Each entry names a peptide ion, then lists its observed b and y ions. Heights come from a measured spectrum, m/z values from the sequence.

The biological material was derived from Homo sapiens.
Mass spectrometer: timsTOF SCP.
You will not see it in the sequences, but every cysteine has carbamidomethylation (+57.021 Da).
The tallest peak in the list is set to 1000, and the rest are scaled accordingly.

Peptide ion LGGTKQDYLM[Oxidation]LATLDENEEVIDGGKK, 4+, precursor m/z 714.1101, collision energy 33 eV
```text
mz 432.217; I 1000; id b8++
mz 488.759; I 941; id b9++
mz 504.278; I 280; id y5
mz 562.276; I 992; id b10++
mz 609.304; I 280; id y11++
mz 617.362; I 932; id y6
mz 716.430; I 568; id y7
mz 809.402; I 746; id y15++
mz 863.426; I 356; id b8
mz 865.944; I 771; id y16++
mz 939.462; I 424; id y17++
```

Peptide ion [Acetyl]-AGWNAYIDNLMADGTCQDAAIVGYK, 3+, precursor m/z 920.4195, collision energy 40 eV
```text
mz 310.176; I 98; id y2
mz 357.156; I 645; id b3
mz 367.198; I 996; id y3
mz 466.266; I 559; id y4
mz 471.199; I 379; id b4
mz 482.759; I 371; id y9++
mz 542.236; I 1000; id b5
mz 562.774; I 480; id y10++
mz 579.350; I 570; id y5
mz 613.298; I 398; id y11++
mz 650.387; I 336; id y6
mz 699.322; I 266; id y13++
mz 705.299; I 465; id b6
mz 721.424; I 379; id y7
mz 734.840; I 258; id y14++
mz 800.361; I 484; id y15++
mz 818.383; I 39; id b7
mz 836.451; I 215; id y8
mz 856.903; I 375; id y16++
mz 933.410; I 324; id b8
mz 964.510; I 219; id y9
mz 1027.980; I 516; id y19++
mz 1047.453; I 160; id b9
mz 1109.511; I 320; id y20++
mz 1124.541; I 156; id y10
mz 1160.537; I 180; id b10
mz 1225.588; I 297; id y11
mz 1282.610; I 172; id y12
mz 1397.637; I 148; id y13
mz 1468.674; I 39; id y14
```

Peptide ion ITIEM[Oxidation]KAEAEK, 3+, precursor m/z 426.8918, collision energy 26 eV
```text
mz 215.139; I 864; id b2
mz 276.155; I 621; id y2
mz 347.193; I 833; id y3
mz 402.220; I 629; id b7++
mz 411.705; I 265; id y7++
mz 476.226; I 939; id y8++
mz 476.235; I 811; id y4
mz 532.768; I 1000; id y9++
mz 547.272; I 901; id y5
mz 583.292; I 811; id y10++
mz 675.367; I 879; id y6
mz 822.403; I 629; id y7
mz 951.445; I 477; id y8
```

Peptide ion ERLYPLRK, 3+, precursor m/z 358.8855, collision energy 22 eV
```text
mz 257.179; I 288; id y4++
mz 286.151; I 294; id b2
mz 303.214; I 212; id y2
mz 330.179; I 325; id b5++
mz 399.235; I 302; id b3
mz 416.298; I 447; id y3
mz 513.351; I 1000; id y4
mz 562.298; I 392; id b4
mz 676.414; I 437; id y5
```